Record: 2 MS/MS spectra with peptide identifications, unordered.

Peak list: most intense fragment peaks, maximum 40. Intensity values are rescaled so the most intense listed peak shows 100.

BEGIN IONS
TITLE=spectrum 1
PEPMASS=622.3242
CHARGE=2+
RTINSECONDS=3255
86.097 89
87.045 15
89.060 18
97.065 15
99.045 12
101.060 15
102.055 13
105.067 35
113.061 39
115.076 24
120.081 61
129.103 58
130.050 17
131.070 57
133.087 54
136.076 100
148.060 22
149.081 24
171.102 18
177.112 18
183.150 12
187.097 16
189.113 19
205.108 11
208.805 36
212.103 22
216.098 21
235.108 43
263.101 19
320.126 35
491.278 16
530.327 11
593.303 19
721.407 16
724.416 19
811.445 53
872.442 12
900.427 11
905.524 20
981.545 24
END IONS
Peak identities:
m/z 148.060: y1 +E
m/z 530.327: y4 +ILR
m/z 724.416: y6 +GH
m/z 811.445: y7 +S
m/z 981.545: y9 +GL
m/z 491.278: y9++
m/z 263.101: b2 +DF
m/z 320.126: b3 +G
m/z 130.050: y1-H2O
m/z 235.108: a2
m/z 86.097: imm(L/I)
m/z 102.055: imm(E)
m/z 120.081: imm(F)
Sequence: DFGLSGHILRE [99%]
Taxon: Arabidopsis thaliana
Observed mass: 1242.634 Da
Specificity: one end was not made by the enzyme

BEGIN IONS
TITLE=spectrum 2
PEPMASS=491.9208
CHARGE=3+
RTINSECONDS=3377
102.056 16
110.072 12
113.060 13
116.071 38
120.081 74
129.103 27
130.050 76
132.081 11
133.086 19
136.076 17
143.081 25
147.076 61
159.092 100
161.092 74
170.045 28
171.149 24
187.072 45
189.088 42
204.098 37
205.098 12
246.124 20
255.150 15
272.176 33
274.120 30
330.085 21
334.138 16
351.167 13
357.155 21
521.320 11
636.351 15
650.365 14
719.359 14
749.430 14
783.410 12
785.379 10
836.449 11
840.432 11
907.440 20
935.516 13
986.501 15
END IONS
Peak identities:
m/z 147.076: y1 +Q
m/z 204.098: y2 +G
m/z 351.167: y3 +F
m/z 986.501: y9
m/z 189.088: b2 +TS
m/z 130.050: y1-NH3
m/z 187.072: y2-NH3
m/z 334.138: y3-NH3
m/z 357.155: b3-H2O
m/z 907.440: b8-H2O
m/z 161.092: a2
m/z 205.098: int(FG)
m/z 246.124: int(SW-CO)
m/z 274.120: int(SW)
m/z 110.072: imm(H)
m/z 120.081: imm(F)
m/z 159.092: imm(W)
Sequence: TSWLDGKHVVFGQ [90%]
Observed mass: 1472.741 Da
Specificity: one end was not made by the enzyme

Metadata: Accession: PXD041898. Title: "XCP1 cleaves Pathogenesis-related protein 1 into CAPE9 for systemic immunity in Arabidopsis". The biological source of the sample is Arabidopsis thaliana. Recorded for this sample: material: Leaf; genotype: wild type; treatment: salicylic acid. Proteins were cut into peptides with trypsin. The mass spectrometer used for acquisition was Q Exactive HF.